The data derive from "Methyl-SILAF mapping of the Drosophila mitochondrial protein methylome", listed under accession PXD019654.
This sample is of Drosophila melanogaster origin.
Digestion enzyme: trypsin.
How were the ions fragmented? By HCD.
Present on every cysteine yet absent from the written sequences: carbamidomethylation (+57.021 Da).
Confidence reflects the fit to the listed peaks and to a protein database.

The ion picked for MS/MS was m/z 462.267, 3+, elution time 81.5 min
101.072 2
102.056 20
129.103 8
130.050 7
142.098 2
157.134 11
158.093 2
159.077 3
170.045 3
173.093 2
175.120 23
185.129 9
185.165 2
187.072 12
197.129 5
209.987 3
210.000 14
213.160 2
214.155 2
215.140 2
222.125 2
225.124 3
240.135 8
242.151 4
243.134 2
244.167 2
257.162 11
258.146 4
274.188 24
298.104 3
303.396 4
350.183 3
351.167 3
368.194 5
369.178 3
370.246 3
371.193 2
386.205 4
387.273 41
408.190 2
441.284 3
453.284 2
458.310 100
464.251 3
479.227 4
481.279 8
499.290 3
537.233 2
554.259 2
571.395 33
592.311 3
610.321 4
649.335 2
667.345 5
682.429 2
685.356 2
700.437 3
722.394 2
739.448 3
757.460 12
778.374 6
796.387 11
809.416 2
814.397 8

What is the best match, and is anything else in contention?
  EKQLEGEIAIVR (0.99)

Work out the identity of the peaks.
y1 at 175.120, y2 at 274.188, y3 at 387.273, y4 at 458.310, y5 at 571.395, y6 at 700.437, y7 at 757.460, b2 at 258.146, b3 at 386.205, b4 at 499.290, b6 at 685.356, b7 at 814.397, y1-NH3 at 158.093, y2-NH3 at 257.162, y3-NH3 at 370.246, y4-NH3 at 441.284, y6-H2O at 682.429, y7-H2O at 739.448, b2-H2O at 240.135, b3-H2O at 368.194, b3-NH3 at 369.178, b4-H2O at 481.279, b5-H2O at 610.321, b6-H2O at 667.345, b7-H2O at 796.387, a1 at 102.056, internal IA-CO at 157.134, internal EG-CO at 159.077, internal IA at 185.129, internal IV-CO at 185.165, internal EG at 187.072, internal IV at 213.160, internal QL-CO at 214.155, internal LE-CO at 215.140, internal LE-H2O at 225.124, internal QL at 242.151, internal LE at 243.134, internal QLE at 371.193, Imm-Q at 101.072

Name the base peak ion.
m/z 458.310 corresponds to y4, i.e. the last 4 residues (AIVR), charge 1+.